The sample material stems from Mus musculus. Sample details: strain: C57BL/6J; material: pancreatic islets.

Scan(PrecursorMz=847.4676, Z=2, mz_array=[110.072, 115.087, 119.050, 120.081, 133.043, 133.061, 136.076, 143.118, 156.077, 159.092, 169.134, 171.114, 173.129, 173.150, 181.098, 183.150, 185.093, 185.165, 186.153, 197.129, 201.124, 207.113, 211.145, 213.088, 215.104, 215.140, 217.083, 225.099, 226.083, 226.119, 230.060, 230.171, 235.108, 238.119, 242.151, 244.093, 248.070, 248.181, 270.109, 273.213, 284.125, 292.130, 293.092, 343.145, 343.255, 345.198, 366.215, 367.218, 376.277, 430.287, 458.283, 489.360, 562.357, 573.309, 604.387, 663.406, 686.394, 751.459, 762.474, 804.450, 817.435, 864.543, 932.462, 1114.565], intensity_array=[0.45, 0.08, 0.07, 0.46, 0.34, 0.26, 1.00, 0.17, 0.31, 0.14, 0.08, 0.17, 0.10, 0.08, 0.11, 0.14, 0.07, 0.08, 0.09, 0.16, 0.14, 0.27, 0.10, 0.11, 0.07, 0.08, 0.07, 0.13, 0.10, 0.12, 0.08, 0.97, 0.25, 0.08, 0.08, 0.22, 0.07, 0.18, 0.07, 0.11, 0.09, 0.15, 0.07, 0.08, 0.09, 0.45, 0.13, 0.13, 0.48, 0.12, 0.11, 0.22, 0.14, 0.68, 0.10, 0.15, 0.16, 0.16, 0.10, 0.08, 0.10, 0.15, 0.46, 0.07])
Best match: [TMT6plex]-DLN[Deamidated]LMN[Deamidated]VTWK[TMT6plex] (99%)
Elemental formula: C71[13C]8H126N14[15N]2O22S
Matched intensity: 34%
Cleavages seen: 9 of 9
Protein match: Embigin (Emb, P21995)
Taxon: Mus musculus
Precursor neutral mass: 1692.921 Da
Marked peaks: 376.277 (y1), 562.357 (y2), 663.406 (y3), 762.474 (y4), 345.198 (b1), 458.283 (b2), 573.309 (b3), 686.394 (b4), 817.435 (b5), 932.462 (b6), 1114.565 (b8-H2O), 430.287 (a2), 159.092 (imm. W), 230.171 (whole tag)